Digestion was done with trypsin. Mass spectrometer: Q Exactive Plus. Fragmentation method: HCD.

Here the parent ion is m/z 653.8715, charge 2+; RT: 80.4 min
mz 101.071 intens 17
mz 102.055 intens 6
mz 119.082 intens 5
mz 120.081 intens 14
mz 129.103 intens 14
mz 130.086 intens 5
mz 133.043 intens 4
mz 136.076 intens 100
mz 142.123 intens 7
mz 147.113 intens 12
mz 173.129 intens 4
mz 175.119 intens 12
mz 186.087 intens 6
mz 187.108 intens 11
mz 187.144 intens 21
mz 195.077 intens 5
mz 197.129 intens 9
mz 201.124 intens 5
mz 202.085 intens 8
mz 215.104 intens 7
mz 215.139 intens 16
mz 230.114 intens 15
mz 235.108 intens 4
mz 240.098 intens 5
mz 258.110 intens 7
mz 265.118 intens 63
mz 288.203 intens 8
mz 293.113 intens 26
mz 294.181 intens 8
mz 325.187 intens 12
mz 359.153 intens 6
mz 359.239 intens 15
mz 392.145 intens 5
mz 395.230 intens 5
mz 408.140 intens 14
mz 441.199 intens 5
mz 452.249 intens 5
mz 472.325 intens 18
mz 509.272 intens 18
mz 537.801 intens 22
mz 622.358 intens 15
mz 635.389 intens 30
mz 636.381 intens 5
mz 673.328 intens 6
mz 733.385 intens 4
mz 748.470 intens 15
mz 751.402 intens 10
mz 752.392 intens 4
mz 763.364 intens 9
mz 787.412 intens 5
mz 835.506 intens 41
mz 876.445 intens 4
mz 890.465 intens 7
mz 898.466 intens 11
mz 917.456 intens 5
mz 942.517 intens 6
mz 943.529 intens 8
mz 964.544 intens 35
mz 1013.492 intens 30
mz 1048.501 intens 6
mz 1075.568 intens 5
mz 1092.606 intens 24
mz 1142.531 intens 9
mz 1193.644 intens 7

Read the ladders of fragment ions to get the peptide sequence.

Charge 2+ and m/z 653.8715 put the neutral mass of the precursor at 1305.728 Da.

For the y series, read from the C-terminus and start from water plus a proton (19.018):
y1 175.119: +156.101 = R
y2 288.203: +113.084 = L/I
y3 359.239: +71.036 = A
y4 472.325: +113.086 = L/I
y5 635.389: +163.064 = Y
y6 748.470: +113.081 = L/I
y7 835.506: +87.036 = S
y8 964.544: +129.038 = E
y9 1092.606: +128.062 = Q
y10 1193.644: +101.038 = T
From the final y ion to the whole peptide (MH+): 113.09 = L/I

The peptide assignment is ITQESLYLALR, for which the calculated mass is 1305.729 Da. The ladders do not distinguish L from I.

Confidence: 0.99
Fragment assignments:
Q immonium	101.071
E immonium	102.055
Y immonium	136.076
internal SL-CO	173.129
y1	175.119
a2	187.144
b2-H2O	197.129
internal SL	201.124
b2	215.139
internal TQ	230.114
internal QE-H2O	240.098
internal QE	258.110
y2	288.203
b3-H2O	325.187
internal TQE	359.153
y3	359.239
y4	472.325
y9-H2O++	537.801
y5	635.389
y6	748.470
y7	835.506
y8	964.544
y9-NH3	1075.568
y9	1092.606
y10	1193.644
Another precursor seems to contribute: YEDFELGGTFK [z=2] - y1 147.113, b2 293.113, y2 294.181, y3 395.230, b3 408.140, y4 452.249, y5 509.272, y6 622.358, y7 751.402, y8 898.466, y9 1013.492, y10 1142.531